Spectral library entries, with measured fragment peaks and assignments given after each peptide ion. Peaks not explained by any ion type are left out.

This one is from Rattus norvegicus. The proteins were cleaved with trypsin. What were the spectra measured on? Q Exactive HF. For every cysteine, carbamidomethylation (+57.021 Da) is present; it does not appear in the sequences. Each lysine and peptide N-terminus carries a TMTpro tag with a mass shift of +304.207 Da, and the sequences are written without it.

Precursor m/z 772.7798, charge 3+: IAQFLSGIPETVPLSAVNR
<peak mz="120.081" i="26"/> [immonium F]
<peak mz="175.119" i="4"/> [y1]
<peak mz="199.108" i="5"/> [int(PE-CO)]
<peak mz="227.103" i="8"/> [int(PE)]
<peak mz="310.140" i="10"/> [int(PET-H2O)]
<peak mz="328.150" i="10"/> [int(PET)]
<peak mz="390.304" i="2"/> [a1]
<peak mz="418.298" i="9"/> [b1]
<peak mz="427.219" i="3"/> [int(PETV)]
<peak mz="489.336" i="8"/> [b2]
<peak mz="546.300" i="4"/> [y5]
<peak mz="617.394" i="47"/> [b3]
<peak mz="659.383" i="2"/> [y6]
<peak mz="736.468" i="5"/> [a4]
<peak mz="739.411" i="5"/> [y7-NH3]
<peak mz="756.437" i="65"/> [y7]
<peak mz="764.463" i="53"/> [b4]
<peak mz="855.504" i="7"/> [y8]
<peak mz="877.547" i="12"/> [b5]
<peak mz="946.568" i="5"/> [b6-H2O]
<peak mz="956.552" i="15"/> [y9]
<peak mz="964.579" i="10"/> [b6]
<peak mz="1003.589" i="15"/> [b7-H2O]
<peak mz="1021.600" i="34"/> [b7]
<peak mz="1085.595" i="6"/> [y10]
<peak mz="1106.690" i="5"/> [a8]
<peak mz="1134.685" i="12"/> [b8]
<peak mz="1164.638" i="2"/> [y11-H2O]
<peak mz="1165.626" i="4"/> [y11-NH3]
<peak mz="1182.647" i="100"/> [y11]
<peak mz="1439.786" i="2"/> [y14]
Confidence: very strong

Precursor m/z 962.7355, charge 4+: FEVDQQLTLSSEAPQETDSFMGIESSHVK
<peak mz="226.118" i="13"/> [int(PQ)]
<peak mz="244.092" i="10"/> [int(DQ)]
<peak mz="355.161" i="11"/> [int(PQE)]
<peak mz="451.320" i="25"/> [y1]
<peak mz="452.282" i="7"/> [b1]
<peak mz="550.388" i="14"/> [y2]
<peak mz="571.236" i="10"/> [int(PQETD)]
<peak mz="581.326" i="23"/> [b2]
<peak mz="680.394" i="46"/> [b3]
<peak mz="687.447" i="14"/> [y3]
<peak mz="774.479" i="9"/> [y4]
<peak mz="795.420" i="46"/> [b4]
<peak mz="861.511" i="17"/> [y5]
<peak mz="923.479" i="43"/> [b5]
<peak mz="990.554" i="21"/> [y6]
<peak mz="1051.537" i="61"/> [b6]
<peak mz="1103.638" i="5"/> [y7]
<peak mz="1160.659" i="22"/> [y8]
<peak mz="1164.621" i="31"/> [b7]
<peak mz="1247.657" i="42"/> [b8-H2O]
<peak mz="1265.669" i="33"/> [b8]
<peak mz="1291.700" i="19"/> [y9]
<peak mz="1438.769" i="9"/> [y10]
<peak mz="1465.786" i="5"/> [b10]
<peak mz="1525.800" i="16"/> [y11]
<peak mz="1640.826" i="10"/> [y12]
<peak mz="1741.873" i="17"/> [y13]
<peak mz="1870.917" i="18"/> [y14]
<peak mz="1981.950" i="7"/> [y15-NH3]
<peak mz="2078.012" i="17"/> [y16-H2O]
<peak mz="2096.028" i="100"/> [y16]
<peak mz="2167.065" i="21"/> [y17]
Confidence: very strong